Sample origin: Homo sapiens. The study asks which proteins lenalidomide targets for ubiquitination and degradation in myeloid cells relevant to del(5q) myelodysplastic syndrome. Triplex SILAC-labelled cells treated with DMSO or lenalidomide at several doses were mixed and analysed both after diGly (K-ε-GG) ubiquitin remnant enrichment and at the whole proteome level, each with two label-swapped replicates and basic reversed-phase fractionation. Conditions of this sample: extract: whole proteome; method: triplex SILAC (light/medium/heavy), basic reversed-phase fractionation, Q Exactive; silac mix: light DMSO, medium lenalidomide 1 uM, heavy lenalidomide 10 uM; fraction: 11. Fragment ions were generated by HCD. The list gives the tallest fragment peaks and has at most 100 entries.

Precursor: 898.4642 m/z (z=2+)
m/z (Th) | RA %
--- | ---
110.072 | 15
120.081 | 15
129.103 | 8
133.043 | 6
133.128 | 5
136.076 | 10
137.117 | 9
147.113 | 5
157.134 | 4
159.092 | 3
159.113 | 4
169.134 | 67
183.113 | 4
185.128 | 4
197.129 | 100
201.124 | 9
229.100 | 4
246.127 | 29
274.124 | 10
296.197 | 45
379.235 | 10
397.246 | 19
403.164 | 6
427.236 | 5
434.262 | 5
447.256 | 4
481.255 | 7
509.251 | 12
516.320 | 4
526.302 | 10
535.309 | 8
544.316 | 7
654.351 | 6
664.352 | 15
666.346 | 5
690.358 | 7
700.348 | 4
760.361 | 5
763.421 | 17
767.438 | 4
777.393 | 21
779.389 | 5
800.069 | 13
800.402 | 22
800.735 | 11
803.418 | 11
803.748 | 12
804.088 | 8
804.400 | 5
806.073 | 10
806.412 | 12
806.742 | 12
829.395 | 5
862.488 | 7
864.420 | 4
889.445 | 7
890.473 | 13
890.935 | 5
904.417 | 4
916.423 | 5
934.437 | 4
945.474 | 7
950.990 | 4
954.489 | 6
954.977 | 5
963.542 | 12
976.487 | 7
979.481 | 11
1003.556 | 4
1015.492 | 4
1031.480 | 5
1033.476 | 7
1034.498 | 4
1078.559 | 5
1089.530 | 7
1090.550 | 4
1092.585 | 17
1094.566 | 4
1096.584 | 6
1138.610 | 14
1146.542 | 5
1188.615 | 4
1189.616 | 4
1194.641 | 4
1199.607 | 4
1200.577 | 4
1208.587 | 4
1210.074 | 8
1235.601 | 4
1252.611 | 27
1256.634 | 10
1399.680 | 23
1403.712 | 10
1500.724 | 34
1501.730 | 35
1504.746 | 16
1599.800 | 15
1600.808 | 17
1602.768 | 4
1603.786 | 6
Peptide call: PVVTFC[Carbamidomethyl]ETVVETSSLK
Match confidence: 0.99
Elemental formula: C79H130N18O27S | Monoisotopic mass: 1794.9074 Da | Error: +3.6 ppm | Protein match: 116 kDa U5 small nuclear ribonucleoprotein component (EFTUD2, Q15029) | Location: 658-673 | Organism: Homo sapiens | Residues the ladder does not order: P1-V2, S13-L15
Explained peaks:
y1 147.113
y4 434.262
y5 535.309
y6 664.352
y7 763.421
y8 862.488
y9 963.542
y10 1092.585
y11 1252.611
y12 1399.680
y12^2+ 700.348
y13 1500.724
y14 1599.800
y14^2+ 800.402
b2 197.129
b3 296.197
b4 397.246
b5 544.316
b8 934.437
y1-18 129.103
b4-18 379.235
b5-18 526.302
b8-18 916.423
b9-18 1015.492
a2 169.134
a5 516.320
internal VT-18 183.113
internal VT 201.124
imm F 120.081
imm C(cam) 133.043
y13 iso1 1501.730
y14 iso1 1600.808